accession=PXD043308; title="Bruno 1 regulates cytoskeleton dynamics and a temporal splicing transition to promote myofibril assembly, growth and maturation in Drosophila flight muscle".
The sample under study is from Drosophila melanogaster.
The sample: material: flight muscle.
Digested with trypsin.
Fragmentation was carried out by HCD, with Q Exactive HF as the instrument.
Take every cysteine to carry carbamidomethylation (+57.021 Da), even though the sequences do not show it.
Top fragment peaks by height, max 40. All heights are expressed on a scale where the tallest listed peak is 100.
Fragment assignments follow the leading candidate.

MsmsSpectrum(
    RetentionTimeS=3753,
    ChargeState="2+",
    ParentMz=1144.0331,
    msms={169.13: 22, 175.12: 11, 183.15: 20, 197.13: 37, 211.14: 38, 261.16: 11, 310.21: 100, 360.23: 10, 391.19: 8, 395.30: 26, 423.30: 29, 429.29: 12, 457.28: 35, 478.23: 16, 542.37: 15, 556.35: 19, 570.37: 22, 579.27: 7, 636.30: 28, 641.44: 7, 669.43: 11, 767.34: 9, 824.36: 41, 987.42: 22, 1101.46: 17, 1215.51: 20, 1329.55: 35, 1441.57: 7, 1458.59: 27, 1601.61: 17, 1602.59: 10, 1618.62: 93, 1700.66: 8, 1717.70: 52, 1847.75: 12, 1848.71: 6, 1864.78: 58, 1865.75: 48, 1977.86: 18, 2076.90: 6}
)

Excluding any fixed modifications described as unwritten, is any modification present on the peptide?
No modifications to list.

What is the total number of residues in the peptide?
Residue count: 20.

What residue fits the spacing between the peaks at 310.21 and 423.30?
Gap: 113.09 | Match: leucine or isoleucine (L/I) | Residue mass: 113.08

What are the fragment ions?
| m/z | ion |
|---|---|
| 169.13 | internal PV-CO |
| 175.12 | y1 |
| 183.15 | a2 |
| 197.13 | internal PV |
| 211.14 | b2 |
| 261.16 | internal IF |
| 310.21 | b3 |
| 360.23 | internal VIF |
| 391.19 | y3 |
| 395.30 | a4 |
| 423.30 | b4 |
| 457.28 | internal PVIF |
| 478.23 | y4 |
| 542.37 | a5 |
| 556.35 | internal PVIFV |
| 570.37 | b5 |
| 579.27 | y5 |
| 636.30 | y6 |
| 641.44 | a6 |
| 669.43 | b6 |
| 767.34 | y7 |
| 824.36 | y8 |
| 987.42 | y9 |
| 1101.46 | y10 |
| 1215.51 | y11 |
| 1329.55 | y12 |
| 1441.57 | y13-NH3 |
| 1458.59 | y13 |
| 1601.61 | y14-NH3 |
| 1618.62 | y14 |
| 1700.66 | y15-NH3 |
| 1717.70 | y15 |
| 1847.75 | y16-NH3 |
| 1864.78 | y16 |
| 1977.86 | y17 |
| 2076.90 | y18 |

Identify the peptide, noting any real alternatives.
LPVIFVCENNNYGMGTSSER [near certain]